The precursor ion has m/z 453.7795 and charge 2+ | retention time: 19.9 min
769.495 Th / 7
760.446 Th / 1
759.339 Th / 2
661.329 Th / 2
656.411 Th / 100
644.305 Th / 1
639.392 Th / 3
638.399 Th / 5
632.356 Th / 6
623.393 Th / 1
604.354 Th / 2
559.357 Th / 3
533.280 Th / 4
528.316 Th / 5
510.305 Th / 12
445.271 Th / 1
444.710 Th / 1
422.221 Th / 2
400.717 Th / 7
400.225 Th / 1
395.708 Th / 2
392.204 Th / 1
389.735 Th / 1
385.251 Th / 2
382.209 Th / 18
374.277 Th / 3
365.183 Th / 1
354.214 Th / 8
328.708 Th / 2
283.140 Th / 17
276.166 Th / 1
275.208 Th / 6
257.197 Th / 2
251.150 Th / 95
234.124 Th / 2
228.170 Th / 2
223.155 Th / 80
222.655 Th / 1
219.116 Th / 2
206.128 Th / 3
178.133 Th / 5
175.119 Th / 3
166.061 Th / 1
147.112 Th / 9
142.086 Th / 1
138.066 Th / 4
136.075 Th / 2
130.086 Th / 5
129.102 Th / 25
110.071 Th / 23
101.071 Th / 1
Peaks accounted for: [(147.112, "y1"), (275.208, "y2"), (374.277, "y3"), (559.357, "y5"), (656.411, "y6"), (328.708, "y6++"), (769.495, "y7"), (385.251, "y7++"), (251.150, "b2"), (533.280, "b5"), (632.356, "b6"), (760.446, "b7"), (129.102, "y1-H2O"), (130.086, "y1-NH3"), (257.197, "y2-H2O"), (223.155, "a2"), (604.354, "a6"), (445.271, "precursor-NH3++"), (228.170, "int(VK)"), (283.140, "int(PGQ)"), (382.209, "int(PGQV)"), (510.305, "int(PGQVK)"), (101.071, "imm. Q"), (110.071, "imm. H")]
ID: HLPGQVKK (99%)
Modifications: none
Explained intensity: 86%
Bonds covered: 6 of 7
Residues the ladder does not order: G4-Q5

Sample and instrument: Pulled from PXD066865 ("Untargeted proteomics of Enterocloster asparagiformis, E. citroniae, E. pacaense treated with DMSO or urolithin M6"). Sample conditions: material: cell lysate; treatment: vehicle (DMSO); time: 4 h. Digestion: trypsin. Mass spectrometer: Orbitrap Fusion.